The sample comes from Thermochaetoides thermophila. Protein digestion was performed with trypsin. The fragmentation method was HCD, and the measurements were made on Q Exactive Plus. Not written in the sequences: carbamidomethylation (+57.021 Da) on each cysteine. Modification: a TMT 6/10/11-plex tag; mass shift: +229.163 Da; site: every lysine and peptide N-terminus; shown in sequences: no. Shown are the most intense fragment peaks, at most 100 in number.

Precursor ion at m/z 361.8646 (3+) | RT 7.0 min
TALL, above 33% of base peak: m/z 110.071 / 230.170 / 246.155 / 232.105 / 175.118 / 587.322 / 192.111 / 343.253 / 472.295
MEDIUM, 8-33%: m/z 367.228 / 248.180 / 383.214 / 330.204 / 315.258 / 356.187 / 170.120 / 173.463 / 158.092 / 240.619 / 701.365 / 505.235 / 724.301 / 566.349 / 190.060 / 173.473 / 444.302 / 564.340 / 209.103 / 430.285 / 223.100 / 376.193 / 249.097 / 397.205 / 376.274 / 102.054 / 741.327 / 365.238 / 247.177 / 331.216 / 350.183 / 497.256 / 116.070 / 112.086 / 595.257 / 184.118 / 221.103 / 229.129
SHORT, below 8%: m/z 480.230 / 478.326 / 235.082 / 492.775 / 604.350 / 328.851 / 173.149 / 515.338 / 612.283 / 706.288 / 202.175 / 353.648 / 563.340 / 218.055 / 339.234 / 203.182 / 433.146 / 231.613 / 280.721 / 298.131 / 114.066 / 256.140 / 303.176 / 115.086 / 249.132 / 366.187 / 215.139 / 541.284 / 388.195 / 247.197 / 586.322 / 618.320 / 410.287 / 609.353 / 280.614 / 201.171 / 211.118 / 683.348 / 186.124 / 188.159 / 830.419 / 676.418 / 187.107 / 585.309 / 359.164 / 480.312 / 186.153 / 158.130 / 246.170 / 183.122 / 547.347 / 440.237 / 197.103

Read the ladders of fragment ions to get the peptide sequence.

Precursor m/z 361.8646 at 3+ works out to 1082.572 Da neutral mass.

y series | from C-terminus | start H2O + H+ (19.018):
y1 175.118: +156.100 = R
y2 246.155: +71.037 = A
y3 383.214: +137.059 = H
y4 497.256: +114.042 = N
y5 612.283: +115.027 = D
y6 741.327: +129.044 = E
Between the last y ion and the whole peptide (MH+): 342.25 = L/I with the terminal +229.16

b fragments, read from the N-terminus, starting with one proton (1.007):
b1 343.253: +342.246 = L/I with the terminal +229.16
b2 472.295: +129.042 = E
b3 587.322: +115.027 = D
b4 701.365: +114.043 = N
From the last b ion to the whole peptide (MH+, less water): 364.20 = residues not identified by this step

The peptide comes out as LEDNHAR, calculated mass 1082.567 Da. The ladders do not distinguish L from I.

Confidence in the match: 0.90
Matched peaks:
102.054  E immonium
110.071  H immonium
112.086  R-NH3 immonium
158.092  y1-NH3+
175.118  y1+
192.111  y3++
209.103  internal-HA
229.129  y2-NH3+
230.170  whole tag
240.619  y4-NH3++
246.155  y2+
249.132  y4++
298.131  y5-NH3++
315.258  a1+
343.253  b1+
356.187  parent-NH3+++
366.187  y3-NH3+
383.214  y3+
444.302  a2+
472.295  b2+
480.230  y4-NH3+
497.256  y4+
587.322  b3+
595.257  y5-NH3+
612.283  y5+
683.348  b4-H2O+
701.365  b4+
724.301  y6-NH3+
741.327  y6+